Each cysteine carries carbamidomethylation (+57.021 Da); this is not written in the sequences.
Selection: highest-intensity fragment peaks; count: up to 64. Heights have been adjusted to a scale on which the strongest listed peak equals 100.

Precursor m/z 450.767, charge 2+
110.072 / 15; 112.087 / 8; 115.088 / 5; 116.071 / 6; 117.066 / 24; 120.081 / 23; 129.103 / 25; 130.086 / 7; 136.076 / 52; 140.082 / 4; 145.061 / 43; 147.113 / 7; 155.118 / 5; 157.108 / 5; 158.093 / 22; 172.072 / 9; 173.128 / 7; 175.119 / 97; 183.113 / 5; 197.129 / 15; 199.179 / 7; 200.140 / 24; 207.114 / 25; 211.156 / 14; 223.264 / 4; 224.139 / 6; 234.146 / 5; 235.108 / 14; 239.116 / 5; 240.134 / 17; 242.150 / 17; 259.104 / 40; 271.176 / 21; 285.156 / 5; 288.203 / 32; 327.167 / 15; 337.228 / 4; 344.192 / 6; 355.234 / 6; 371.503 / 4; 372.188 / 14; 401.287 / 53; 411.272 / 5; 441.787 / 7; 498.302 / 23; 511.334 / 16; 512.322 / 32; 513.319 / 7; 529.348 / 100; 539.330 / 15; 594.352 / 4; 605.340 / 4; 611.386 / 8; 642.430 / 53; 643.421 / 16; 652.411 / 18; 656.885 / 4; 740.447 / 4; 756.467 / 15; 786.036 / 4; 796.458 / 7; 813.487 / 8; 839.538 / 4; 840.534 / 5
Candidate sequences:
1) SGNIQLLR	99%
Modified residues: none
Monoisotopic mass: 899.5189 Da
Share of listed intensity explained: 58%
Backbone bonds with an ion: 7 of 7
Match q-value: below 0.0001
Protein match: Nucleolar GTP-binding protein 1 (NCU05289, Q7S908)
Residues: 310-317
Organism: Neurospora crassa
Order taken from the database: none
Fragment assignments:
y1 +R: 175.119
y2 +L: 288.203
y3 +L: 401.287
y4 +Q: 529.348
y5 +I: 642.430
y6 +N: 756.467
y7 +G: 813.487
b2 +SG: 145.061
b3 +N: 259.104
b4 +I: 372.188
y1-H2O: 157.108
y1-NH3: 158.093
y2-NH3: 271.176
y4-H2O: 511.334
y4-NH3: 512.322
a2: 117.066
a4: 344.192
int GN: 172.072
int IQ: 242.150
int GNI: 285.156
int IQL: 355.234
R-NH3 immonium: 112.087

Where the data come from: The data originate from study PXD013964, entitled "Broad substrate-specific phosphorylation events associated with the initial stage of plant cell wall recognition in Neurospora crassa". The sample was sourced from Neurospora crassa. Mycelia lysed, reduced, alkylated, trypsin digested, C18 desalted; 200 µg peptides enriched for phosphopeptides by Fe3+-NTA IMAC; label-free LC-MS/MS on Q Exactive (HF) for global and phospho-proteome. Sample conditions: strain: FGSC 2489; genotype: wild type; medium: Vogel's salts, pre-grown on 2% sucrose; treatment: cellobiose; dose: 0.5%; time: 2 minute. enzyme=trypsin.